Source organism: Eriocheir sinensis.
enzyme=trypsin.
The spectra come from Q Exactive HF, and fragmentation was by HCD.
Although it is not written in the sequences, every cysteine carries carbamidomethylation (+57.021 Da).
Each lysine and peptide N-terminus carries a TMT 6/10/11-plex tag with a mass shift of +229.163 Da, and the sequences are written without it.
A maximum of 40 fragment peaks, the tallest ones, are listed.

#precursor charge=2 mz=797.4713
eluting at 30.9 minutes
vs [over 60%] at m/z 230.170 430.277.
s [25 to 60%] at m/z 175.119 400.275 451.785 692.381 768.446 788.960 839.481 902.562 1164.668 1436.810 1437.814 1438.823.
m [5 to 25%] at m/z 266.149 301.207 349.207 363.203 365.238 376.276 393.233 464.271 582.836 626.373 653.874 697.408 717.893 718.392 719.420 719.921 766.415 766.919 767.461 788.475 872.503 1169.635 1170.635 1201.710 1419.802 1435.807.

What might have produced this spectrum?
YALDKDAALR - near certain

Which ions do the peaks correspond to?
* 175.119 = y1
* 230.170 = cleaved tag
* 365.238 = a1
* 393.233 = b1
* 430.277 = y4
* 451.785 = y6^2
* 464.271 = b2
* 582.836 = b6^2
* 653.874 = b8^2
* 692.381 = b4
* 788.960 = precursor-17^2
* 902.562 = y6
* 1164.668 = b6
* 1201.710 = y9

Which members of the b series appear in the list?
b1, b2, b4, b6 and b8.

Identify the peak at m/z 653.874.
m/z 653.874 represents b8^2, namely the first 8 residues (YALDKDAA), charge 2+.